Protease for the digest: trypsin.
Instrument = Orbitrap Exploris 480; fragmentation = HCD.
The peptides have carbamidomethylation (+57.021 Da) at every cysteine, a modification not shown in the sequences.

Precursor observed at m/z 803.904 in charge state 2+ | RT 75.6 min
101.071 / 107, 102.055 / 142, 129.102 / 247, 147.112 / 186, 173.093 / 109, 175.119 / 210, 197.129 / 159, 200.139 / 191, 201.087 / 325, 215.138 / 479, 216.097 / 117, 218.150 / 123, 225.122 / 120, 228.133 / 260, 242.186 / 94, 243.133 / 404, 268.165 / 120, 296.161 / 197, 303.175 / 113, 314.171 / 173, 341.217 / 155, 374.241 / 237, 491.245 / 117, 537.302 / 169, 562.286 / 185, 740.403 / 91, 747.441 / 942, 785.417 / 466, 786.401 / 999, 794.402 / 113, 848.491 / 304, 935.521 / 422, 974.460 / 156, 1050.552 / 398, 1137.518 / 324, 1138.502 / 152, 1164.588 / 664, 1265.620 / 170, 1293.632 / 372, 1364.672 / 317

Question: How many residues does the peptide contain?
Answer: Length: 15 residues.

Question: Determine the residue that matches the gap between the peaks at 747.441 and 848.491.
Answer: Between the peaks lies a gap of 101.050, matching threonine (T), for which the residue mass is 101.048.

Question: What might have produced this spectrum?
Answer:
* ELAENDSTPLYAGVK (confidence 99%)

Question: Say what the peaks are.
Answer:
147.112  y1
374.241  y4
537.302  y5
747.441  y7
848.491  y8
935.521  y9
1050.552  y10
1164.588  y11
1293.632  y12
1364.672  y13
243.133  b2
314.171  b3
129.102  y1-H2O
225.122  b2-H2O
296.161  b3-H2O
102.055  a1
215.138  a2
173.093  int AE-CO
201.087  int AE
228.133  int AGV

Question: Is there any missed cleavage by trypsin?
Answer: Missed sites: 0.

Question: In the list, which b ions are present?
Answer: b2 and b3.